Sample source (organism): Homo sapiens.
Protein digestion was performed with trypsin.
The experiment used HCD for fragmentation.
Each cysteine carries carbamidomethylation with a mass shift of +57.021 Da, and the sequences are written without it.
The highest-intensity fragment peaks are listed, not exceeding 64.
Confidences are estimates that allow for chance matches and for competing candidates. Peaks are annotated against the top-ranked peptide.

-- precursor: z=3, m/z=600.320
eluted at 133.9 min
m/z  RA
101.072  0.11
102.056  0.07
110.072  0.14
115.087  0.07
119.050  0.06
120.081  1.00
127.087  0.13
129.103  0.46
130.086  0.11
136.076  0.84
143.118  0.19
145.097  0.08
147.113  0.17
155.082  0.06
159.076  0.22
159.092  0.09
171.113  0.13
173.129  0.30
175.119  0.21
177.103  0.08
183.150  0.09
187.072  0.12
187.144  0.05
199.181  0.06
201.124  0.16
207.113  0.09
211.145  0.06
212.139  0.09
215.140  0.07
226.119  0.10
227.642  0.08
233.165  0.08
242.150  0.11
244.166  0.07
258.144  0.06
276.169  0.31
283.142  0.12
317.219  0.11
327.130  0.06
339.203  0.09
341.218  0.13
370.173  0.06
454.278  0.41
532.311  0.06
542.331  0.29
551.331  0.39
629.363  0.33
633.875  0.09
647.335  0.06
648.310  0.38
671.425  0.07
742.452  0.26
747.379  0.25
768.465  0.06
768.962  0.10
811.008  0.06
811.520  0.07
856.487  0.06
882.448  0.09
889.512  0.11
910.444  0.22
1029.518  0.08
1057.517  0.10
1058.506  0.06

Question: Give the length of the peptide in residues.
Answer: 16 residues long.

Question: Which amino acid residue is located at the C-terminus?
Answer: That is lysine (K).

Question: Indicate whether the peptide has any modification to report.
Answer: Modifications to report: none.

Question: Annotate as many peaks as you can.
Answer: 147.11 (y1 +K); 317.22 (y3 +GL); 542.33 (y5 +PQ); 629.36 (y6 +S); 742.45 (y7 +I); 889.51 (y8 +F); 648.31 (b6); 747.38 (b7 +V); 910.44 (b8 +Y); 1057.52 (b9 +F); 129.10 (y1-H2O); 130.09 (y1-NH3); 155.08 (b2-H2O); 258.14 (b5-H2O++); 145.10 (a2); 882.45 (a8); 1029.52 (a9); 143.12 (int GL-CO); 171.11 (int GL); 173.13 (int IS-CO); 201.12 (int IS); 226.12 (int PQ); 283.14 (int PQG); 370.17 (int SPQG); 101.07 (immonium Q); 120.08 (immonium F); 136.08 (immonium Y)

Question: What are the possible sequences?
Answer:
* TAGRFDVYFISPQGLK - 99%

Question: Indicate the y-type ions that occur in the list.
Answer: y1, y3, y5, y6, y7 and y8.

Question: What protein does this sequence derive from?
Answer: Methyl-CpG-binding domain protein 4 (MBD4, O95243), residues 102 to 117.

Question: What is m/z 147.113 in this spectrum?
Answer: The peak at m/z 147.113 is y1: the last residue (K), charge 1+.